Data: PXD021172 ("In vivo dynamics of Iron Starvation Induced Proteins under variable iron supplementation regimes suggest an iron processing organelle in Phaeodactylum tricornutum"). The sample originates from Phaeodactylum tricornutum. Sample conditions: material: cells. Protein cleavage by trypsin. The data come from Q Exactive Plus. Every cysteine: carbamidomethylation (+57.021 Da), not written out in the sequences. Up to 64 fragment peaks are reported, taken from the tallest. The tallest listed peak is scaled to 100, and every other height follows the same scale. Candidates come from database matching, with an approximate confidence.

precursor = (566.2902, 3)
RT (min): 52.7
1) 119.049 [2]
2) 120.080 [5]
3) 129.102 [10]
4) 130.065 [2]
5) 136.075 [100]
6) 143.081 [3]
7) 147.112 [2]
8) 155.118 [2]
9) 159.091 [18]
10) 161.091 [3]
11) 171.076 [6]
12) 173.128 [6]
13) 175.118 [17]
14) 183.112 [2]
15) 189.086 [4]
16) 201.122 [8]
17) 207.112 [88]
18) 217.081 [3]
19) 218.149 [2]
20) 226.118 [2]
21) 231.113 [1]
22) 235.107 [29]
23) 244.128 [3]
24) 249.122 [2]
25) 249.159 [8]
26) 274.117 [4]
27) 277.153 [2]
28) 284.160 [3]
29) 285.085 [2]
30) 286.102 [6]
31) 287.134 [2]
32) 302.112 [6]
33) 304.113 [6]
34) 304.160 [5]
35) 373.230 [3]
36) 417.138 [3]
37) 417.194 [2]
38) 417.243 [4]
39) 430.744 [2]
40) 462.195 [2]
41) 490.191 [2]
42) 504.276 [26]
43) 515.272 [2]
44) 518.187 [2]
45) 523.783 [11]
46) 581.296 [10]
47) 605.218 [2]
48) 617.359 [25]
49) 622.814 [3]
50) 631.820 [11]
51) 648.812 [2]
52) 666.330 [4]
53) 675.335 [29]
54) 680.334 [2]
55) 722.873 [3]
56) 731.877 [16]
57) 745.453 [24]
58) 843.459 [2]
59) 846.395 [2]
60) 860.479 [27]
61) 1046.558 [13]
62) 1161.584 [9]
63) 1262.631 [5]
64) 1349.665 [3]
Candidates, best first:
  AYLSTDWDKLSIER: 99%
Chemical formula: C76H117N19O25 | Explained intensity: 92% | Species: Phaeodactylum tricornutum | Observed mass: 1695.849 Da
Fragment assignments: 136.08 (immonium Y); 207.11 (a2); 235.11 (b2); 675.34 (y11++); 860.48 (y7); 504.28 (y4); 617.36 (y5); 745.45 (y6); 159.09 (immonium W); 175.12 (y1); 731.88 (y12++); 1046.56 (y8); 631.82 (y10++); 523.78 (y8++); 581.30 (y9++); 1161.58 (y9); 249.16 (int. YL-CO); 201.12 (int. LS); 173.13 (int. LS-CO); 304.11 (int. STD); 286.10 (int. STD-H2O); 302.11 (int. DW); 171.08 (int. ST-H2O); 1262.63 (y10); 304.16 (y2); 417.24 (y3); 666.33 (y11-H2O++); 274.12 (int. DW-CO); 189.09 (int. ST); 1349.67 (y11); 622.81 (y10-H2O++); 373.23 (y6++); 417.14 (int. DWD); 161.09 (int. ST-CO); 722.87 (y12-H2O++); 217.08 (int. TD); 244.13 (y4-NH3++); 417.19 (int. LSTD); 515.27 (y8-NH3++); 277.15 (int. YL); 518.19 (int. TDWD); 287.13 (y2-NH3); 183.11 (int. LS-H2O); 843.46 (y7-NH3); 430.74 (y7++); 490.19 (int. STDW)